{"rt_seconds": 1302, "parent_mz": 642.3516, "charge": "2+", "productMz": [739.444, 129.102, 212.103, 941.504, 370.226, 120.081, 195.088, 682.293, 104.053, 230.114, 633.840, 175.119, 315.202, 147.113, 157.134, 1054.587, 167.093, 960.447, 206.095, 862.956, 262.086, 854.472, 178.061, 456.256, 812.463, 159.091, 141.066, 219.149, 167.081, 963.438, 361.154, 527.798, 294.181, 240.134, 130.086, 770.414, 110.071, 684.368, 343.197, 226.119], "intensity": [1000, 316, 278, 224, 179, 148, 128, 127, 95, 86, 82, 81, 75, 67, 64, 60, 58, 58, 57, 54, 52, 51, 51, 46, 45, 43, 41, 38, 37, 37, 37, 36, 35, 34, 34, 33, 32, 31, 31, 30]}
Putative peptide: GTAISDPPELKR [highly likely]
Mods: none
Theoretical neutral mass: 1282.6881 Da
Error: +0.4 ppm
Intensity explained: 55%
Cleavages seen: 5 of 11
Protein match: Nebulette (NEBL, O76041)
Residues: 695-706
Species: Homo sapiens
Explained peaks: y1+ 175.119, y6+ 739.444, y6++ 370.226, y7+ 854.472, y8+ 941.504, y9+ 1054.587, y9++ 527.798, b3+ 230.114, b4+ 343.197, b2-H2O+ 141.066, b3-H2O+ 212.103, a4+ 315.202, parent-NH3++ 633.840

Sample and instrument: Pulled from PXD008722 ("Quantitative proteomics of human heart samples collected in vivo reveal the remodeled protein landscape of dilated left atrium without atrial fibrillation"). The sample derives from Homo sapiens. Conditions of this sample: material: right atrium biopsy; clinical group: mitral valve regurgitation; fraction: 9. Protein digestion was performed with trypsin. MS2 spectra: HCD, acquired on Q Exactive.